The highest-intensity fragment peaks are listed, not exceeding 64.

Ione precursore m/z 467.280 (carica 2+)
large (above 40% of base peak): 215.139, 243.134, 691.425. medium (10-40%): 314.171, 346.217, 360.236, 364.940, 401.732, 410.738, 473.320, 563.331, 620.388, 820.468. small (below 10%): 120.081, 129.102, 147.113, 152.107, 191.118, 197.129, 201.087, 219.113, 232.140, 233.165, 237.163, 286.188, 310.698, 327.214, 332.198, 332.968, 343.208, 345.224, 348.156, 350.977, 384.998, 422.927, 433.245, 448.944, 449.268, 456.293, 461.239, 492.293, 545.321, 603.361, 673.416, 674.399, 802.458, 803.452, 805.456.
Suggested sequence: LEAFLGRK, almost certain, 99%
Modified residues: none; Molecular formula: C43H72N12O11; Calculated monoisotopic mass: 932.5444 Da; Bonds covered: 6 of 7; Organism: Homo sapiens; Neutral mass: 932.545 Da; Order not fixed by the main ion series: G6-R7
Peak identities: 691.425 = y6 | 215.139 = a2 | 243.134 = b2 | 620.388 = y5 | 473.320 = y4 | 820.468 = y7 | 360.236 = y3 | 346.217 = y6++ | 314.171 = b3 | 401.732 = y7-H2O++ | 410.738 = y7++ | 191.118 = internal-AF-CO | 120.081 = imm. F | 674.399 = y6-NH3 | 310.698 = y5++ | 219.113 = internal-AF | 433.245 = a4 | 802.458 = y7-H2O | 343.208 = y3-NH3 | 348.156 = internal-EAF | 461.239 = b4 | 201.087 = internal-EA | 456.293 = y4-NH3 | 603.361 = y5-NH3 | 147.113 = y1 | 332.198 = internal-AFL | 327.214 = internal-LGR | 129.102 = y1-H2O | 237.163 = y4++ | 286.188 = y2-NH3

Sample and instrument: Sample species: Homo sapiens. The protein sample was treated with trypsin for digestion. The fragmentation method was HCD.